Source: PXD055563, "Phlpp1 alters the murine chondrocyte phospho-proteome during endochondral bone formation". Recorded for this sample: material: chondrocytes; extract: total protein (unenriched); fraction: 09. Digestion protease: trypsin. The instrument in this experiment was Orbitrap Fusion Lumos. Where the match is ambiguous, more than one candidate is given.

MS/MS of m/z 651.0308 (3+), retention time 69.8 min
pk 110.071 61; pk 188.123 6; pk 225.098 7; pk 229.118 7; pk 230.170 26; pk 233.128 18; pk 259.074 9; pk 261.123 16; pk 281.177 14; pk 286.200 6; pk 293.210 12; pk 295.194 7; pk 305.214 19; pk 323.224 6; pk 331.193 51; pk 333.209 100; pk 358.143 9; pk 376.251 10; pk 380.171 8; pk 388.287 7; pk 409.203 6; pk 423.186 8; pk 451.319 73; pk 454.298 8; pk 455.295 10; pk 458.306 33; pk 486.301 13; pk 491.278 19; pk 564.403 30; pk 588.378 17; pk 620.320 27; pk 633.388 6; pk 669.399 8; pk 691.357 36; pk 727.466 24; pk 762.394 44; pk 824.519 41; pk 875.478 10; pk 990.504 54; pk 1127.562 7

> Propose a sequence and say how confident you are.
{"[TMTpro]-ADEAALDHPYLK[TMTpro]": 0.99}

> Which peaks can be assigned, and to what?
* 110.07 = H immonium
* 229.12 = int LD
* 233.13 = int PY-CO
* 261.12 = int PY
* 305.21 = intact tag
* 376.25 = b1
* 451.32 = y1
* 491.28 = b2
* 564.40 = y2
* 620.32 = b3
* 691.36 = b4
* 727.47 = y3
* 762.39 = b5
* 824.52 = y4
* 875.48 = b6
* 990.50 = b7
* 1127.56 = b8

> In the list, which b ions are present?
b1, b2, b3, b4, b5, b6, b7 and b8.